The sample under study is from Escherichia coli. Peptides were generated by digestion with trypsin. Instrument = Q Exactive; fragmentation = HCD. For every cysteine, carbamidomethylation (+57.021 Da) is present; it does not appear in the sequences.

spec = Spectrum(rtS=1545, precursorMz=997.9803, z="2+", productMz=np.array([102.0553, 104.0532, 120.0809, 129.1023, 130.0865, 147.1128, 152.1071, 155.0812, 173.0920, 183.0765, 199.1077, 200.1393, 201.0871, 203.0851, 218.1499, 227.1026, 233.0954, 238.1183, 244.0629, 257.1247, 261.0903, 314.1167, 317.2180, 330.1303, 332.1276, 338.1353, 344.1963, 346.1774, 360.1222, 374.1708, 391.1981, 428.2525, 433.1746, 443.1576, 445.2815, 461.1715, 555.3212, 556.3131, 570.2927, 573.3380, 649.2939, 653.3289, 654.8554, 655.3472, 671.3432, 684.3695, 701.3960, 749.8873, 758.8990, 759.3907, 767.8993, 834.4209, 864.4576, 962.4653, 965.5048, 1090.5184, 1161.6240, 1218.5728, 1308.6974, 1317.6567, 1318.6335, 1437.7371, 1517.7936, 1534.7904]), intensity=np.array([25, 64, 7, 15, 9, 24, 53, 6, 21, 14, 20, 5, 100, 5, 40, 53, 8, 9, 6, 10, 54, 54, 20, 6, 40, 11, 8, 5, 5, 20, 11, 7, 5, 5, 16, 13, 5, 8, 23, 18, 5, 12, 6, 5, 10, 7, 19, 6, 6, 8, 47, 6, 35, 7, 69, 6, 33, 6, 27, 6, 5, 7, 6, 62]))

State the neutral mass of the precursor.
Computed: 1993.946 Da. Method: (m/z − 1.00728) × 2.

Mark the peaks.
102.0553,a1
104.0532,imm. M
120.0809,imm. F
129.1023,y1-H2O
130.0865,y1-NH3
147.1128,y1
173.0920,a2
183.0765,b2-H2O
199.1077,internal EP-CO
200.1393,y2-H2O
201.0871,b2
203.0851,internal AM
218.1499,y2
227.1026,internal EP
233.0954,internal ME-CO
257.1247,internal QQ
261.0903,internal ME
314.1167,b3-H2O
317.2180,y3
332.1276,b3
344.1963,internal FK(cr)
374.1708,internal PEF
428.2525,y4-NH3
433.1746,a4
443.1576,b4-H2O
445.2815,y4
461.1715,b4
556.3131,y5-NH3
570.2927,internal PEFK(cr)
573.3380,y5
654.8554,y10^2
671.3432,internal PEFK(cr)T
684.3695,y6-NH3
701.3960,y6
758.8990,y12-H2O^2
759.3907,y12-NH3^2
767.8993,y12^2
864.4576,y7
965.5048,y8
1161.6240,y9
1308.6974,y10
1437.7371,y11
1534.7904,y12

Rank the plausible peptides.
EAMEPEFK(cr)TYQQQVAK
Certainty: 0.99